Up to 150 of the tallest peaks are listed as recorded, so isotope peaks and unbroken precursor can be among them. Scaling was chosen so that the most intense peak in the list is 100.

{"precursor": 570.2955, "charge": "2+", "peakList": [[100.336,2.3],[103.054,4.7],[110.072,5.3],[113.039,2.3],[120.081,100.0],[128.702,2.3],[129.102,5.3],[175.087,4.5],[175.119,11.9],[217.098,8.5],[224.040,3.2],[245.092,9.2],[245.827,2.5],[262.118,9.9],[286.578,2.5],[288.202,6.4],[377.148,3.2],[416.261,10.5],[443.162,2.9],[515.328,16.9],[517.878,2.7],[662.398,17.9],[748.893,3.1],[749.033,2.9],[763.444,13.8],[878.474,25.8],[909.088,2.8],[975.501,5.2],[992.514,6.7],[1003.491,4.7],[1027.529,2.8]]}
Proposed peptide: FNDTFVQIR
Match confidence: 99%
PTMs: none
Mass error: -0.6 ppm
Explained intensity: 77%
Cleavages seen: 8 of 8
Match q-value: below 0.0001
Measured neutral mass: 1138.576 Da
Fragment assignments: 120.08 (imm(F)), 878.47 (y7+), 662.40 (y5+), 515.33 (y4+), 763.44 (y6+), 175.12 (y1+), 416.26 (y3+), 262.12 (b2+), 245.09 (b2-NH3+), 992.51 (y8+), 288.20 (y2+), 377.15 (b3+)

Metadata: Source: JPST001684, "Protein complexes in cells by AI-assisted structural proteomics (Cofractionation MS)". This sample is of Bacillus subtilis subsp. subtilis str. 168 origin. Cleaved with trypsin. The instrument used was Q Exactive.